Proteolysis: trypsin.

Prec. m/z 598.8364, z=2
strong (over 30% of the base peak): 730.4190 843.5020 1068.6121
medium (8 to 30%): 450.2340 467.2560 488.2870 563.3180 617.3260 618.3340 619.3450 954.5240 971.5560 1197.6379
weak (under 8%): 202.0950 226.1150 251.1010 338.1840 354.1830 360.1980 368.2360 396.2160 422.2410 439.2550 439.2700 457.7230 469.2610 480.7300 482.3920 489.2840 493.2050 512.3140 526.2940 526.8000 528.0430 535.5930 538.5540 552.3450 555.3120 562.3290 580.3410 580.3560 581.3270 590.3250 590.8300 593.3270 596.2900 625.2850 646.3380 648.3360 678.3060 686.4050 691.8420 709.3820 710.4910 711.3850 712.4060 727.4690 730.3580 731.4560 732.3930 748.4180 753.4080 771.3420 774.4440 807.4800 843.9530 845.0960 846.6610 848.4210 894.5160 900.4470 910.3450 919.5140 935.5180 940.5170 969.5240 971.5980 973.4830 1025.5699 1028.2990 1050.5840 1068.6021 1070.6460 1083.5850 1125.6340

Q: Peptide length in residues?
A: 11 residues in total.

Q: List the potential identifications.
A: AGPQLLEPIMK
Match confidence: confident

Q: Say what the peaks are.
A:
1068.6121 → y9
843.5020 → y7
730.4190 → y6
488.2870 → y4
954.5240 → y8-NH3
563.3180 → y10++
971.5560 → y8
467.2560 → b5
450.2340 → b5-NH3
617.3260 → y5
709.3820 → b7
354.1830 → b4
226.1150 → b3
590.8300 → p-NH3++ 13C
552.3450 → a6
562.3290 → b6-H2O
590.3250 → p-NH3++
580.3410 → b6
1125.6340 → y10
526.2940 → y9-NH3++
581.3270 → PQLLE internal
919.5140 → b9
712.4060 → y6-H2O
1050.5840 → b10

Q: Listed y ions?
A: y4, y5, y6, y7, y8, y9 and y10.